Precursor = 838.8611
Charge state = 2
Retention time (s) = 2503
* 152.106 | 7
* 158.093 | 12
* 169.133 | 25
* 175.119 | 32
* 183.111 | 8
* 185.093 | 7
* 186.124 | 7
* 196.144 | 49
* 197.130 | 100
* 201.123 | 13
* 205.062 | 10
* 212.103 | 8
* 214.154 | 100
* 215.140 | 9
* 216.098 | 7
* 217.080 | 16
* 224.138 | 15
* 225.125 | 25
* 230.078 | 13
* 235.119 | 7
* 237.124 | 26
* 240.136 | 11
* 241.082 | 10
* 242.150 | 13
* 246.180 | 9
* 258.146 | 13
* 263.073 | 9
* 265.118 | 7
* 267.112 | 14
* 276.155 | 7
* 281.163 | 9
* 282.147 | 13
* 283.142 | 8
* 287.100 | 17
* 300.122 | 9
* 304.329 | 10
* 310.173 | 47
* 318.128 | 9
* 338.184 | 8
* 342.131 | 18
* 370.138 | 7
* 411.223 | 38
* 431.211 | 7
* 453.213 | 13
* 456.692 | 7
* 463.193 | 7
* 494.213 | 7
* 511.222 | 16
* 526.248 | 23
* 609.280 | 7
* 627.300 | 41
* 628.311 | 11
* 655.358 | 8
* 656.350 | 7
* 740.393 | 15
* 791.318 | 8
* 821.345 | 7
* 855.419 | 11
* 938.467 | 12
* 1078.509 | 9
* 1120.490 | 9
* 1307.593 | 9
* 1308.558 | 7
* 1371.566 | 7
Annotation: {"214.154": "a2", "310.173": "y2", "627.300": "y5", "411.223": "y3", "225.125": "b2-NH3", "526.248": "y4", "287.100": "int(GGDG)", "511.222": "b6-NH3", "740.393": "y6", "224.138": "b2-H2O", "230.078": "int(GGD)", "282.147": "b3-NH3", "453.213": "b5-H2O", "242.150": "b2", "855.419": "y7", "281.163": "b3-H2O", "318.128": "int(TDT)", "338.184": "b4-H2O", "1371.566": "y13-CH4SO", "609.280": "y5-H2O", "431.211": "int(ITDT)"}
Leading candidate: QIGGDGM[+15.9949]M[+15.9949]DITDTYK (0.99)
Mods: oxidation on M7 and oxidation on M8; Calculated monoisotopic mass: 1675.7069 Da; Bonds covered: 7 of 14; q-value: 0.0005; From protein: Coagulation factor XIII A chain (F13A1, P00488); Taxon: Homo sapiens; Precursor neutral mass: 1675.708 Da; Residues whose order the peaks leave open: Q1-I2, G3-M8, Y14-K15

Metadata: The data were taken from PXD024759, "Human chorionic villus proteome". Origin (species): Homo sapiens. Human chorionic villus samples from elective and missed abortions were used to compare protein solubilization methods for proteomics. Extracts in 2% SDS, 4% SDS or urea-thiourea were processed by 1DE-gel concentration with in-gel digestion or by in-solution digestion. Conditions of this sample: material: chorionic villus. The digestion used trypsin. Mass spectrometer used: Q Exactive.